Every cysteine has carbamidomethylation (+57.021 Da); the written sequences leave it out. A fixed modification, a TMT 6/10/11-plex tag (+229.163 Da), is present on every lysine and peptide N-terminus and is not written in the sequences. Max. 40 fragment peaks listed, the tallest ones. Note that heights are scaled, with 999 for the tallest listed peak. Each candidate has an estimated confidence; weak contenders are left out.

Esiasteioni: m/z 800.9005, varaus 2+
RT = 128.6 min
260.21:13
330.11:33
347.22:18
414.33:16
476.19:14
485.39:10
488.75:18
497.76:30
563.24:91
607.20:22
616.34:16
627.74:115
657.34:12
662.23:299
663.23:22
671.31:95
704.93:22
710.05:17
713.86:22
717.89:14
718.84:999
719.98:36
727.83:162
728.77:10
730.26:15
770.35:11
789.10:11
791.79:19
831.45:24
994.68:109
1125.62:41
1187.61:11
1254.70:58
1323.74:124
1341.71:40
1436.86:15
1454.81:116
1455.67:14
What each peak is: 260.21 y2 | 330.11 y3-NH3 | 347.22 y3 | 414.33 b2 | 485.39 b3 | 607.20 y5 | 831.45 b6 | 994.68 b7 | 1125.62 b8 | 1254.70 b9 | 1323.74 b10-H2O | 1341.71 b10 | 1454.81 b11 | 1455.67 b11 13C
Proposed peptides:
1. AIAMNTYMESIQ, 0.99
Elemental formula: C66[13C]4H114N15[15N]O22S2
Monoisotopic mass: 1599.7840 Da
Intensity explained: 24%
Bond coverage: 8 of 11
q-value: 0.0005
Source protein: Alpha-actinin A (PAPYR_10900, A0ABQ8U4V7)
Residues: 1202-1213
Taxon: Paratrimastix pyriformis
Observed mass: 1599.786 Da
Specificity: one end was not made by the enzyme
Stretches of unproven order: A1-I2, M4-T6

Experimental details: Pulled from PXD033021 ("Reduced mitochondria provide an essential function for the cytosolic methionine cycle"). The specimen is from Paratrimastix pyriformis. Proteolysis: trypsin. Spectra were recorded on Orbitrap Fusion using CID fragmentation. Fragment tolerance: 0.5 m/z.